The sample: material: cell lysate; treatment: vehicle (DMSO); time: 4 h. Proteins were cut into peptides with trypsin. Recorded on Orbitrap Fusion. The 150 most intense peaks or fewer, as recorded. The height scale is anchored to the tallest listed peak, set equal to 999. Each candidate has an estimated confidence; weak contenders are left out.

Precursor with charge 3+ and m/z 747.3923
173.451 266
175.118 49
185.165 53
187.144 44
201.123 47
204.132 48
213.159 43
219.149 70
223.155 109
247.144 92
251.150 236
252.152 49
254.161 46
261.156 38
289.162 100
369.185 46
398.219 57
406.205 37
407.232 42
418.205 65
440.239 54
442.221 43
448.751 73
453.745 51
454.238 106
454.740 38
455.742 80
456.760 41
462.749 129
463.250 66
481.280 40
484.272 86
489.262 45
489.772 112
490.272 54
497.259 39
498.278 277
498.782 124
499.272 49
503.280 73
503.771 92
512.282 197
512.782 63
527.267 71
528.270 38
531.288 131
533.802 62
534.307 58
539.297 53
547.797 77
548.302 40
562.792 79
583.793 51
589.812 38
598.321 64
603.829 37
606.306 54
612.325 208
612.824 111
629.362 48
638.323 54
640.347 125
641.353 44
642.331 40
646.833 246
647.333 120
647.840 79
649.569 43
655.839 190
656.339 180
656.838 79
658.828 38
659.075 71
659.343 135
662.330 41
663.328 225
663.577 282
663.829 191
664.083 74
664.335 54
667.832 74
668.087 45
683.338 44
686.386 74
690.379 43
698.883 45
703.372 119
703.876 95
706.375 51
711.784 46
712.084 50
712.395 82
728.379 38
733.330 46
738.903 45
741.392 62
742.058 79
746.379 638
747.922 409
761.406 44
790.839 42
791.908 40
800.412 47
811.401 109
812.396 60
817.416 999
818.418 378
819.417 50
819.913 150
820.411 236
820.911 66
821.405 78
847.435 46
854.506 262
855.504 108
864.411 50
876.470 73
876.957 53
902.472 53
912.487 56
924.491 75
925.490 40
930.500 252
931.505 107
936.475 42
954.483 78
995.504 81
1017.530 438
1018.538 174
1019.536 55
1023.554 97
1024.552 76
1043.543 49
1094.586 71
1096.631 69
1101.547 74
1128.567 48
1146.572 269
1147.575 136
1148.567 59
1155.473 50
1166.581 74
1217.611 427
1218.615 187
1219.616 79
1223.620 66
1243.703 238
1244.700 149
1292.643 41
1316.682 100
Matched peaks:
- y1 +R, 175.118
- y2 +N, 289.162
- y3 +E, 418.205
- y4 +L, 531.288
- y5 +Q, 659.343
- y7 +AS, 817.416
- y8 +I, 930.500
- y9 +S, 1017.530
- y10 +E, 1146.572
- y11 +A, 1217.611
- y12 +V, 1316.682
- b2 +RP, 254.161
- b3 +D, 369.185
- b6 +KDA, 683.338
- b7 +Q, 811.401
- b7^2, 406.205
- b8 +L, 924.491
- b8^2, 462.749
- b9 +V, 1023.554
- b9^2, 512.282
- b10 +A, 1094.586
- b10^2, 547.797
- b11 +E, 1223.620
- b11^2, 612.325
- b12^2 +S, 655.839
- y5-17, 642.331
- y6-18, 728.379
- y8-18, 912.487
- y10-18, 1128.567
- y13-18^2, 706.375
- b8-18^2, 453.745
- b8-17^2, 454.238
- b9-18^2, 503.280
- b9-17^2, 503.771
- b10-17^2, 539.297
- b12-18, 1292.643
- b12-18^2, 646.833
- b13-18^2, 703.372
- b14-18^2, 738.903
- precursor-18^3, 741.392
- int(LV-28), 185.165
- int(SI), 201.123
- int(LV), 213.159
- b8-17^2 isotope, 454.740
- b8^2 isotope, 463.250
- b9^2 isotope, 512.782
- b10^2 isotope, 548.302
- b11^2 isotope, 612.824
- b12-18^2 isotope, 647.333
- b12-18^2 2nd isotope, 647.840
- b12^2 isotope, 656.339
- b12^2 2nd isotope, 656.838
- b13-18^2 isotope, 703.876
- y7 isotope, 818.418
- y7 2nd isotope, 819.417
- b8 isotope, 925.490
- y8 isotope, 931.505
- y9 isotope, 1018.538
- y9 2nd isotope, 1019.536
- b9 isotope, 1024.552
- y10 isotope, 1147.575
- y11 isotope, 1218.615
- y11 2nd isotope, 1219.616
Match: RPDKDAQLVAESIASQLENR, probability 99%
Molecular formula: C93H158N30O34
Error: -0.3 ppm
Matched intensity: 49%
Precursor neutral mass: 2239.155 Da
Residues the ladder does not order: R1-P2, K4-A6, A14-S15